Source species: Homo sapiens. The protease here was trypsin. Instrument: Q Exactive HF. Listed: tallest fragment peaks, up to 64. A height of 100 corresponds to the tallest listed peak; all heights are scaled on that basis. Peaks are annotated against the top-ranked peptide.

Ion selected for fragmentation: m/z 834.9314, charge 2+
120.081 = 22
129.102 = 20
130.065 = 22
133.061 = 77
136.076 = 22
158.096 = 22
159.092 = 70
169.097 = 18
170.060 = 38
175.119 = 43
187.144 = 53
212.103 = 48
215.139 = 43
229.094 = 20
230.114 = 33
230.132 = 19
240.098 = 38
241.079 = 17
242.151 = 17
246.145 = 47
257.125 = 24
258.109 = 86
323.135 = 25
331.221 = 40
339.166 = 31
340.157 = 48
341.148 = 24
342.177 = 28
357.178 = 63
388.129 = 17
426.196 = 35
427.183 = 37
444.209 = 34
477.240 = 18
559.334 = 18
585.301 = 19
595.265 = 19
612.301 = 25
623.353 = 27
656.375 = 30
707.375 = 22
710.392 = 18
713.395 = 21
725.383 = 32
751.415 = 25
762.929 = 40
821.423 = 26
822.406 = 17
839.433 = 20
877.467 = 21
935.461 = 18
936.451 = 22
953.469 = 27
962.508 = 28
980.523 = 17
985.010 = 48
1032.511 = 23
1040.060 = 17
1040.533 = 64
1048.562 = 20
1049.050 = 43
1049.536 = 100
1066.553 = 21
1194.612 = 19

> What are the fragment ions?
y1 +N	133.061
y2 +L	246.145
b2 +QE	258.109
b3 +V	357.178
b4 +S	444.209
b6 +PA	612.301
b7 +L	725.383
b8 +N	839.433
b9 +N	953.469
b10 +L	1066.553
b11 +Q	1194.612
y5-H2O	585.301
y9-NH3	1040.533
b2-H2O	240.098
b2-NH3	241.079
b3-H2O	339.166
b4-H2O	426.196
b4-NH3	427.183
b7-H2O	707.375
b8-H2O	821.423
b8-NH3	822.406
b9-H2O	935.461
b9-NH3	936.451
b10-NH3	1049.536
a2	230.114
int(PA)	169.097
int(TL-CO)	187.144
int(TL)	215.139
int(NN)	229.094
int(LQ)	242.151
int(QQ)	257.125
int(LNN)	342.177
int(PALNNL)	623.353

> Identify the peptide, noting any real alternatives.
1) QEVSPALNNLQQTLN (prob. 99%)

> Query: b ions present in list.
b2, b3, b4, b6, b7, b8, b9, b10 and b11.

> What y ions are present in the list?
y1 and y2.

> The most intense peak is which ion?
Identity of m/z 1049.536: b10-NH3 - the first 10 residues (QEVSPALNNL), charge 1+ after loss of ammonia.